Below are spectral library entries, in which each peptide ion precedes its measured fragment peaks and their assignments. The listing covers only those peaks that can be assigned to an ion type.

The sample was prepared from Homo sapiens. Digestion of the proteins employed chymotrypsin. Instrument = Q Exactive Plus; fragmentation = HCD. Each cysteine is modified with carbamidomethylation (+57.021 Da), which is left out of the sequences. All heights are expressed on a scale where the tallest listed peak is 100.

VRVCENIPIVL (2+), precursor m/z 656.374
102.055 3 imm(E)
132.102 7 y1
133.043 3 imm(C(cam))
183.149 33 int IP-CO
211.144 41 int IP
213.160 3 y2-H2O
231.170 34 y2
310.212 15 int PIV
379.683 10 b6 2+
436.224 21 b7 2+
441.306 16 y4
484.751 13 b8 2+
644.320 4 b5
758.360 31 b6
843.448 45 a7
853.428 7 b7-H2O
871.442 100 b7
1053.584 29 a9
1081.579 65 b9
Confidence: almost certain, 99%